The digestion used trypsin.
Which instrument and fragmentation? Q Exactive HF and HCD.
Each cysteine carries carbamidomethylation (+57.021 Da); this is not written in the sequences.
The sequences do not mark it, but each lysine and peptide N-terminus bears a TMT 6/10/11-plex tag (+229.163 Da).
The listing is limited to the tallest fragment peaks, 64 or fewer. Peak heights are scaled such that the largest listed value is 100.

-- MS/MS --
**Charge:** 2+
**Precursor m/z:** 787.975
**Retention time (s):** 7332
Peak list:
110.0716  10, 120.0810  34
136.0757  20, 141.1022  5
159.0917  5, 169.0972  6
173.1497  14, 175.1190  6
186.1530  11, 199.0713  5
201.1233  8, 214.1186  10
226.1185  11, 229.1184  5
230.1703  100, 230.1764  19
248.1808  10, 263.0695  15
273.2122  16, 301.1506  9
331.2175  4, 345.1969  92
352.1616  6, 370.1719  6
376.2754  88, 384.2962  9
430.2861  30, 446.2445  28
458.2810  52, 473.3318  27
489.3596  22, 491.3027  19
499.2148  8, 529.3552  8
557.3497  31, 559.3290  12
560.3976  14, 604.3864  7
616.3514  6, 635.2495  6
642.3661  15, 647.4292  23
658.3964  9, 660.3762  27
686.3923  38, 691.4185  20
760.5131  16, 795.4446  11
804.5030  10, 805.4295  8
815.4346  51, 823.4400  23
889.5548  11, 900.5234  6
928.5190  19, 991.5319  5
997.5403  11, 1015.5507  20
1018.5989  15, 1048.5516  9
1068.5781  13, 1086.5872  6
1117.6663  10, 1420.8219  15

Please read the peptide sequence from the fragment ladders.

The uncharged mass of the precursor at m/z 787.975 (2+) is 1573.935 Da.

y series, reading in from the C-terminus, initial value water plus a proton (19.018):
y1 376.2754: +357.2576 = K(+229.16)
y2 489.3596: +113.0842 = L/I
y3 560.3976: +71.0380 = A
y4 647.4292: +87.0316 = S
y5 760.5131: +113.0839 = L/I
y6 889.5548: +129.0417 = E
y7 1018.5989: +129.0441 = E
y8 1117.6663: +99.0674 = V
The last y ion falls 457.28 short of MH+, which corresponds to a gap that may be D + L/I, or E + V, after taking off the terminal +229.16 (this step gives no order)

b series from the N-terminal end, starting value H+ (1.007):
b1 345.1969: +344.1896 = D with the terminal +229.16
b2 458.2810: +113.0841 = L/I
b3 557.3497: +99.0687 = V
b4 686.3923: +129.0426 = E
b5 815.4346: +129.0423 = E
b6 928.5190: +113.0844 = L/I
b7 1015.5507: +87.0317 = S
b8 1086.5872: +71.0365 = A
The gap from the last b ion to the whole peptide (MH+, less water) is 470.34, which corresponds to a gap that may be K(+229.16) + L/I (this step gives no order)

The match is DIVEELSALK (calculated mass 1573.933 Da). The ladders do not distinguish L from I.

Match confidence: 99%
Ions assigned:
376.2754 → y1+
489.3596 → y2+
560.3976 → y3+
647.4292 → y4+
760.5131 → y5+
889.5548 → y6+
1018.5989 → y7+
1117.6663 → y8+
345.1969 → b1+
458.2810 → b2+
557.3497 → b3+
686.3923 → b4+
815.4346 → b5+
928.5190 → b6+
1015.5507 → b7+
1086.5872 → b8+
997.5403 → b7-H2O+
1068.5781 → b8-H2O+
430.2861 → a2+
529.3552 → a3+
658.3964 → a4+
900.5234 → a6+
201.1233 → int LS
229.1184 → int VE
230.1703 → intact tag